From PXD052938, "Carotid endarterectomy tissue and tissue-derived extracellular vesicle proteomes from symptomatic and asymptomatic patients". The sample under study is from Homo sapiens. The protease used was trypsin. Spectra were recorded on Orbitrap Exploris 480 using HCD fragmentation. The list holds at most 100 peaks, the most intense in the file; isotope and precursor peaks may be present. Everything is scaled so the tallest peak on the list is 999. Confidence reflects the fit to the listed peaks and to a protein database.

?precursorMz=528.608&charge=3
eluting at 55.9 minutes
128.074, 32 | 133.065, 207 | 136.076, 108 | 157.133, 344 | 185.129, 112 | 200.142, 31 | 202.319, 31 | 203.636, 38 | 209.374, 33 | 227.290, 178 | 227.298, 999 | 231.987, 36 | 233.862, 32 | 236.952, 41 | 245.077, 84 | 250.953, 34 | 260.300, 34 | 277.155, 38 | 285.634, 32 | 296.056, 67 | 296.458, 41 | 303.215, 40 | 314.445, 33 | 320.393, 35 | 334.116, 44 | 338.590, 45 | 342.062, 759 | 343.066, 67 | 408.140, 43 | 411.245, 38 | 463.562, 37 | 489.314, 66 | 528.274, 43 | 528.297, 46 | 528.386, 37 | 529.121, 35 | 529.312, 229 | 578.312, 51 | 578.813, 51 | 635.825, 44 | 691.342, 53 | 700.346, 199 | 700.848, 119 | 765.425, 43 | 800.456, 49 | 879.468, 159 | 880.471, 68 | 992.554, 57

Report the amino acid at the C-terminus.
Lysine, symbol K.

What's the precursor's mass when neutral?
Multiplying (m/z − 1.00728) by 3 gives a neutral mass of 1582.802 Da.

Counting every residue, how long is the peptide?
Peptide length = 13 residues.

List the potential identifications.
AIEDYINEFSVRK
Probability correct: 0.99

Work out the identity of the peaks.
[(136.076, "immonium Y"), (157.133, "a2"), (185.129, "b2"), (303.215, "y2"), (408.140, "int(EDY)"), (489.314, "y4"), (578.312, "y9^2"), (578.813, "y9^2 M+1"), (635.825, "y10^2"), (691.342, "y11-H2O^2"), (700.346, "y11^2"), (700.848, "y11^2 M+1"), (765.425, "y6"), (879.468, "y7"), (880.471, "y7 M+1"), (992.554, "y8")]

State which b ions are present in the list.
b2.